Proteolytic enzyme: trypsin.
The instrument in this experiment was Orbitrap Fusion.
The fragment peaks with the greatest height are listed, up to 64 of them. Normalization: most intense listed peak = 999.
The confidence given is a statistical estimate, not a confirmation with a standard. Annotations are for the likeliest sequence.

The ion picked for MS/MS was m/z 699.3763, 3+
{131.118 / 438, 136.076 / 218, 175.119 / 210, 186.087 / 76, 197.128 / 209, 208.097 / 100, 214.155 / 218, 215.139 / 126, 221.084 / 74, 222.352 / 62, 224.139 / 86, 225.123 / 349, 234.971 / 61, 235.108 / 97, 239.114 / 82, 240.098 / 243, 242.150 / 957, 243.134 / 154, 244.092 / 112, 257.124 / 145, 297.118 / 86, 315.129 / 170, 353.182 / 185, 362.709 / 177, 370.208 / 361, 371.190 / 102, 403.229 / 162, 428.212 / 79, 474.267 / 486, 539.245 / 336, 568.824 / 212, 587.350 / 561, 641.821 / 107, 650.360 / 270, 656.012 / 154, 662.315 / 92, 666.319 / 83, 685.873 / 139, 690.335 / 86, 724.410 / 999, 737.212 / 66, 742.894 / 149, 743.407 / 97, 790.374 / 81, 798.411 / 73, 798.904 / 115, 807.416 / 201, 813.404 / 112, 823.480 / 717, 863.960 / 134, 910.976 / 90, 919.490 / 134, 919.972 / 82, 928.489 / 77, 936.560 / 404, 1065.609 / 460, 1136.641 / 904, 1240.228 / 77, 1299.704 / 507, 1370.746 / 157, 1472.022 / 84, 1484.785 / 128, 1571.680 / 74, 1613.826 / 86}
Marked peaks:
y_1: 175.119
y_3: 403.229
y_4: 474.267
y_5: 587.350
y_6: 724.410
y_6++: 362.709
y_7: 823.480
y_8: 936.560
y_9: 1065.609
y_10: 1136.641
y_10++: 568.824
y_11: 1299.704
y_11++: 650.360
y_12: 1370.746
y_12++: 685.873
y_13: 1484.785
y_13++: 742.894
y_14: 1613.826
y_14++: 807.416
y_15++: 863.960
b_2: 242.150
b_3: 370.208
y_14-H2O++: 798.411
y_14-NH3++: 798.904
b_2-H2O: 224.139
b_2-NH3: 225.123
b_3-NH3: 353.182
a_2: 214.155
internal NA: 186.087
internal LE-CO: 215.139
internal AY: 235.108
internal LE: 243.134
internal EN: 244.092
internal QQ: 257.124
internal ENA-H2O: 297.118
internal ENA: 315.129
internal QLE: 371.190
internal LENA: 428.212
Y immonium: 136.076
ID: IQQLENAYAELVHLAVER
Chance of being right: 99%
Modified residues: none | Precursor error: +0.4 ppm | Bond coverage: 15 of 17 | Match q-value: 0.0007 | Observed mass: 2095.107 Da | Residues whose order the peaks leave open: I1-Q2, V16-E17